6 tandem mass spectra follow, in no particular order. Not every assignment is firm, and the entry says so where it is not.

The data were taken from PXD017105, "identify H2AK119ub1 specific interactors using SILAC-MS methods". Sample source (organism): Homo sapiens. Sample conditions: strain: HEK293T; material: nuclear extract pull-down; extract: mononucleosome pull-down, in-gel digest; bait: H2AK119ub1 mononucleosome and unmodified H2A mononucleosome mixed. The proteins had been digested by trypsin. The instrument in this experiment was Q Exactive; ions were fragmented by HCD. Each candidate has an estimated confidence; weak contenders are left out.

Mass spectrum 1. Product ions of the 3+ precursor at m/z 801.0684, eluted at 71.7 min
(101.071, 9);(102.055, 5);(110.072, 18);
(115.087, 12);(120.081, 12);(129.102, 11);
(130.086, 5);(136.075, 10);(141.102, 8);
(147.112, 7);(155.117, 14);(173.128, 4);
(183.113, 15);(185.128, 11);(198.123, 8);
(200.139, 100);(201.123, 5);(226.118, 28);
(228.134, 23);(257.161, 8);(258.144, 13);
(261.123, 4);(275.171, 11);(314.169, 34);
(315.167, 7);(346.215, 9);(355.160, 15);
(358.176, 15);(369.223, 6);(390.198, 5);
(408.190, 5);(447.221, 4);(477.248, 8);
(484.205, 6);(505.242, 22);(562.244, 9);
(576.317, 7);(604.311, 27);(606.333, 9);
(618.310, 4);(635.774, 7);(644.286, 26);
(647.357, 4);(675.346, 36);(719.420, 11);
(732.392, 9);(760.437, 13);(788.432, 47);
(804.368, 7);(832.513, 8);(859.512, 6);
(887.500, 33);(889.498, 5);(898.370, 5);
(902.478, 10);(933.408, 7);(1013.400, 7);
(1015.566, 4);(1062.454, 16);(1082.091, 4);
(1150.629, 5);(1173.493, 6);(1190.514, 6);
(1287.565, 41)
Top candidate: NIPPYFVALVPQEEELD[Carbamidomethyl]DQK
Chance of being right: 30%
Runners-up: NIPPYFVALVPQEEELDD[Carbamidomethyl]QK, probability 20%; NIPPYFVALVPQEEE[Carbamidomethyl]LDDQK, probability 20%; something else, probability 30%
Peak identities (best match): {"y1 +K": 147.112, "y2 +Q": 275.171, "y3 +D": 390.198, "y4 +D[Carbamidomethyl]": 562.244, "y6 +EL": 804.368, "y7 +E": 933.408, "y8 +E": 1062.454, "y9 +Q": 1190.514, "y10 +P": 1287.565, "y10(2+)": 644.286, "b2 +NI": 228.134, "b8": 902.478, "b9 +L": 1015.566, "y1-18": 129.102, "y1-17": 130.086, "y2-18": 257.161, "y2-17": 258.144, "y9-17": 1173.493, "y10-17(2+)": 635.774, "a2": 200.139, "PQE internal": 355.160, "PPY internal": 358.176, "PYF internal": 408.190, "PQEE internal": 484.205, "PPYF internal": 505.242, "PPYFV internal": 604.311, "PPYFVA internal": 675.346, "imm(Q)": 101.071, "imm(E)": 102.055, "imm(F)": 120.081, "imm(Y)": 136.075}

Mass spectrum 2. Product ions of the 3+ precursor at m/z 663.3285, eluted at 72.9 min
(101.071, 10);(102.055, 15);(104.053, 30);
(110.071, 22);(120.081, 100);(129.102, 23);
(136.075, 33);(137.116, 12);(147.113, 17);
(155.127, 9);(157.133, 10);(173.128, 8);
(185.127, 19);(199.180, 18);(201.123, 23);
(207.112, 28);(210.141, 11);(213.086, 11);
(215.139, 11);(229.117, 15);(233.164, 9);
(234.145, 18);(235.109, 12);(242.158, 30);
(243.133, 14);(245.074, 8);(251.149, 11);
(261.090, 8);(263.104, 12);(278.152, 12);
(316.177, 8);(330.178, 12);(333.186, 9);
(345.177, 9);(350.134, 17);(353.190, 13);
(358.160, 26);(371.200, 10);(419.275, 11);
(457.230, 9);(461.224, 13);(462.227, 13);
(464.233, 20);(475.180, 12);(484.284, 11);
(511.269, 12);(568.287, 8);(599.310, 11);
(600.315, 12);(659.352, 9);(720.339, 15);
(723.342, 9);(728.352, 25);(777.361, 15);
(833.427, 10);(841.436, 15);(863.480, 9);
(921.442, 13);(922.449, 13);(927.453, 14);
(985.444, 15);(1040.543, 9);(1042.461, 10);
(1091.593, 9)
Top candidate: HLM[Oxidation]LPDFD[Carbamidomethyl]LLEDIESK
Chance of being right: 50%
Runners-up: HLM[Oxidation]LPD[Carbamidomethyl]FDLLEDIESK, probability 10%; something else, probability 40%
Peak identities (best match): {"y1 +K": 147.113, "y2 +S": 234.145, "y6": 720.339, "y7 +L": 833.427, "b2 +HL": 251.149, "b4 +M[Oxidation]L": 511.269, "b6 +PD": 723.342, "b8 +FD[Carbamidomethyl]": 1042.461, "b15(2+)": 921.442, "y1-18": 129.102, "y3-18": 345.177, "b6-64": 659.352, "LED internal": 358.160, "imm(E)": 102.055, "imm(M)": 104.053, "imm(H)": 110.071, "imm(F)": 120.081}

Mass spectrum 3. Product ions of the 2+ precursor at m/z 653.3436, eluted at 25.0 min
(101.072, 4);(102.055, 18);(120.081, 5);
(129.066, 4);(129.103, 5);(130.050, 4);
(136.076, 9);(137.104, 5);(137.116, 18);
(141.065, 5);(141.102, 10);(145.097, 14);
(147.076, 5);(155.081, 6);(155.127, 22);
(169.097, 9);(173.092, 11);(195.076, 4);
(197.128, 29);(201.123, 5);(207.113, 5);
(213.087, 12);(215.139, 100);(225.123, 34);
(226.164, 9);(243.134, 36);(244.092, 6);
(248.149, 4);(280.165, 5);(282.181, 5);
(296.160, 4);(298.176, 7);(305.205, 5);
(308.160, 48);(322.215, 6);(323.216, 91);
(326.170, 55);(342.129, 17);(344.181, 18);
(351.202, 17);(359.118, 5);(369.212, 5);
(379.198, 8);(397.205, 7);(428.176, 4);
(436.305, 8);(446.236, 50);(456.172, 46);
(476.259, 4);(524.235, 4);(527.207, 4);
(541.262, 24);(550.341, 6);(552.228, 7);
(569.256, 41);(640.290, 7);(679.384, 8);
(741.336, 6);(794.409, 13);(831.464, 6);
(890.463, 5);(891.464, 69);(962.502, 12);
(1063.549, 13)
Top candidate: ELTAPDENIPAK[Label:13C(6)15N(2)]
Chance of being right: 99%
Source protein: DNA topoisomerase 1 (TOP1, P11387)
Peak identities: {"y1 +K[Label:13C(6)15N(2)]": 155.127, "y2 +A": 226.164, "y3 +P": 323.216, "y4 +I": 436.305, "y5 +N": 550.341, "y6 +E": 679.384, "y7 +D": 794.409, "y8 +P": 891.464, "y8(2+)": 446.236, "y9 +A": 962.502, "y10 +T": 1063.549, "b2 +EL": 243.134, "b3 +T": 344.181, "y1-18": 137.116, "y3-18": 305.205, "b2-18": 225.123, "b3-18": 326.170, "b4-18": 397.205, "a1": 102.055, "a2": 215.139, "AP-28 internal": 141.102, "TA-28 internal": 145.097, "TA-18 internal": 155.081, "AP internal": 169.097, "TA internal": 173.092, "PD internal": 213.087, "EN internal": 244.092, "IPA internal": 282.181, "PDE internal": 342.129, "DEN internal": 359.118, "PDEN internal": 456.172, "PDENI internal": 569.256}

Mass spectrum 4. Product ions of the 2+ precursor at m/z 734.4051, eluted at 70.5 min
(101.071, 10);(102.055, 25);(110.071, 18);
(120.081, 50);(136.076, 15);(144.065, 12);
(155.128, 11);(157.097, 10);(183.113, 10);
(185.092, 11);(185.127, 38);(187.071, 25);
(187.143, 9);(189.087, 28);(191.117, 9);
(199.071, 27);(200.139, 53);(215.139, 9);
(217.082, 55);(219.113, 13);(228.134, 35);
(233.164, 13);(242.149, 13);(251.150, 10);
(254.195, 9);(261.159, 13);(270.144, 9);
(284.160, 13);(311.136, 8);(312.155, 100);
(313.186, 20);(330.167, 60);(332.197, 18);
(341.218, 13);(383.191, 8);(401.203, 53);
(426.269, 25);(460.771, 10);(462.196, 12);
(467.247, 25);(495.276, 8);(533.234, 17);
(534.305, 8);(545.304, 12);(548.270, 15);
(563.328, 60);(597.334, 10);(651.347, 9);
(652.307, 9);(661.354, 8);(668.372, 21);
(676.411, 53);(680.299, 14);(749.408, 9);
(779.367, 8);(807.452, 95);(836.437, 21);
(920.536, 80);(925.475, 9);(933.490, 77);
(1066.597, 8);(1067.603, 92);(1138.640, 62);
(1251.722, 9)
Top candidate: DTLAFLMIHLQR[Label:13C(6)15N(4)]
Chance of being right: 99%
Source protein: Rac GTPase-activating protein 1 (RACGAP1, Q9H0H5)
Peak identities: {"y1 +R[Label:13C(6)15N(4)]": 185.127, "y2 +Q": 313.186, "y3 +L": 426.269, "y4 +H": 563.328, "y5 +I": 676.411, "y6 +M": 807.452, "y7 +L": 920.536, "y7(2+)": 460.771, "y8 +F": 1067.603, "y8(2+)": 534.305, "y9 +A": 1138.640, "y10 +L": 1251.722, "b2 +DT": 217.082, "b3 +L": 330.167, "b4 +A": 401.203, "b5 +F": 548.270, "b6 +L": 661.354, "y11-17(2+)": 668.372, "b2-18": 199.071, "b3-18": 312.155, "b4-18": 383.191, "a2": 189.087, "TL-28 internal": 187.143, "AF-28 internal": 191.117, "TL internal": 215.139, "AF internal": 219.113, "FL-28 internal": 233.164, "LQ internal": 242.149, "IH internal": 251.150, "FL internal": 261.159, "LAF internal": 332.197, "LMIH internal": 495.276, "imm(Q)": 101.071, "imm(H)": 110.071, "imm(F)": 120.081}

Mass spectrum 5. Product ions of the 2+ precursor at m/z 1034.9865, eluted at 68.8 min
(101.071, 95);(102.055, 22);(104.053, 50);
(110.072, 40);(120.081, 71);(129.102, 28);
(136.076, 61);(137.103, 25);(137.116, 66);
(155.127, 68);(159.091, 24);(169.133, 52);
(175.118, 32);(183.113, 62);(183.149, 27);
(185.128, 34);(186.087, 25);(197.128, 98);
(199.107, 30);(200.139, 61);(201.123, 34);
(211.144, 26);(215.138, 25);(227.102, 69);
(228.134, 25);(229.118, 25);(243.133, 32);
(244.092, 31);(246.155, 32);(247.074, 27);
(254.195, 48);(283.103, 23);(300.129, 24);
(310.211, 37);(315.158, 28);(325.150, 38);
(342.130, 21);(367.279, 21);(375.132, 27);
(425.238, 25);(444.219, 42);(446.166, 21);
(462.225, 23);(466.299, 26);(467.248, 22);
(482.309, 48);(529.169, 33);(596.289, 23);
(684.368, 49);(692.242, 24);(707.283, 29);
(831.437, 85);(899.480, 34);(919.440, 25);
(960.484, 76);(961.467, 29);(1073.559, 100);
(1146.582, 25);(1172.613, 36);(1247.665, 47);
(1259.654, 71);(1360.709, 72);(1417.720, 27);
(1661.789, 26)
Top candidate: MDQGNYTSVLEFSDDIVK[Label:13C(6)15N(2)]
Chance of being right: 99%
Source protein: Histone-lysine N-methyltransferase 2A (KMT2A, Q03164)
Peak identities: {"y1 +K[Label:13C(6)15N(2)]": 155.127, "y2 +V": 254.195, "y3 +I": 367.279, "y4 +D": 482.309, "y6 +SD": 684.368, "y7 +F": 831.437, "y8 +E": 960.484, "y9 +L": 1073.559, "y10 +V": 1172.613, "y11 +S": 1259.654, "y12 +T": 1360.709, "b2 +MD": 247.074, "b3 +Q": 375.132, "y1-18": 137.116, "b5-17": 529.169, "b6-17": 692.242, "QGN internal": 300.129, "imm(Q)": 101.071, "imm(E)": 102.055, "imm(M)": 104.053, "imm(F)": 120.081, "imm(Y)": 136.076}

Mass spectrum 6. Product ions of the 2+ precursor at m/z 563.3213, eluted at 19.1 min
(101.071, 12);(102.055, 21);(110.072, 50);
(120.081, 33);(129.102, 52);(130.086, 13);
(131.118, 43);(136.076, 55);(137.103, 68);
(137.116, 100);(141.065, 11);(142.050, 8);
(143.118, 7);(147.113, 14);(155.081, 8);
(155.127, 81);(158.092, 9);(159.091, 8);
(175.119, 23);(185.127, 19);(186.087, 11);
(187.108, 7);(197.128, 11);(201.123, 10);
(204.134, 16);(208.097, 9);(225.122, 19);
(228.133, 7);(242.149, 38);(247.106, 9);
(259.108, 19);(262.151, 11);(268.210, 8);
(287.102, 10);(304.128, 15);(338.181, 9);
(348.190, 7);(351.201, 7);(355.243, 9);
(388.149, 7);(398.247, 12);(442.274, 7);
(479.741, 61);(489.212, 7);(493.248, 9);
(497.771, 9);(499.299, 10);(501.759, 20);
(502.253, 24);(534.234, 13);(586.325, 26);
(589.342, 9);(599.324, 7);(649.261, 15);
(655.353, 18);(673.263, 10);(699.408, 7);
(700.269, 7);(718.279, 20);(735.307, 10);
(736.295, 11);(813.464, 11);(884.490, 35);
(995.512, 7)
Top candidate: LQANISTGVSK[Label:13C(6)15N(2)]
Chance of being right: 99%
Source protein: Small subunit processome component 20 homolog (UTP20, O75691)
Peak identities: {"y1 +K[Label:13C(6)15N(2)]": 155.127, "y4 +GVS": 398.247, "y5 +T": 499.299, "y6 +S": 586.325, "y7 +I": 699.408, "y8 +N": 813.464, "b2 +LQ": 242.149, "b9": 884.490, "y1-18": 137.116, "y10-17": 995.512, "y10-18(2+)": 497.771, "b2-17": 225.122, "imm(Q)": 101.071}